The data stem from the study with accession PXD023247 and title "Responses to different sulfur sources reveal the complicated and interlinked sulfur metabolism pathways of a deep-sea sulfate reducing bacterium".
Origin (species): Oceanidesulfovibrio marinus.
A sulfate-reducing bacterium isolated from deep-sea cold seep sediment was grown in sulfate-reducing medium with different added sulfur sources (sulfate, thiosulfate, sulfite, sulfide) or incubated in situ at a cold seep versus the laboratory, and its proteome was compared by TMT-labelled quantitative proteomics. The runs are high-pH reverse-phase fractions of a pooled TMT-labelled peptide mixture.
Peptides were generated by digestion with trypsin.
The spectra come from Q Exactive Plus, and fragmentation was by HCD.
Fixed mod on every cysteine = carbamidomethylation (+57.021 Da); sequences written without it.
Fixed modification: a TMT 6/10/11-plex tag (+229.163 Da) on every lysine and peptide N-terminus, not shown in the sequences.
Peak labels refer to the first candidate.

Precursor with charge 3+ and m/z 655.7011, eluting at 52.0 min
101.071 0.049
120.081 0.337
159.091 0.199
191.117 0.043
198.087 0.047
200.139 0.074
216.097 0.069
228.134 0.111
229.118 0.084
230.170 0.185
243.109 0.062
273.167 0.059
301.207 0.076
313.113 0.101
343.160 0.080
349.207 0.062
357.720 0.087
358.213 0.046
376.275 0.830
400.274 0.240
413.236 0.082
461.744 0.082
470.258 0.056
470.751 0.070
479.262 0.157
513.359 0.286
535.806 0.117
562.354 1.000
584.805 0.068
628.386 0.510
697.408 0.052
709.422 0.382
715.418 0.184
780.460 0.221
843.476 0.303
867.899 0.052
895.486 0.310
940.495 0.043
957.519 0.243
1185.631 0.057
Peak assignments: 376.275 = y1 | 562.354 = y2 | 709.422 = y3 | 780.460 = y4 | 895.486 = y5 | 301.207 = b1 | 400.274 = b2 | 513.359 = b3 | 628.386 = b4 | 715.418 = b5 | 843.476 = b6 | 957.519 = b7 | 1185.631 = b9 | 273.167 = y2-NH3(2+) | 697.408 = b5-H2O | 940.495 = b7-NH3 | 198.087 = SQ-H2O internal | 200.139 = NL-CO internal | 216.097 = SQ internal | 228.134 = NL internal | 229.118 = LD internal | 243.109 = QN internal | 343.160 = NLD internal | 101.071 = Q immonium | 120.081 = F immonium | 159.091 = W immonium | 230.170 = whole tag
Suggested sequence: AVLDSQNLDAFWK
How sure: 99%
Modifications: only the fixed ones
Molecular formula: C85[13C]8H143N19[15N]2O25
Mass error: +2.1 ppm
Share of listed intensity explained: 86%
Bonds covered: 12 of 12
Measured neutral mass: 1964.081 Da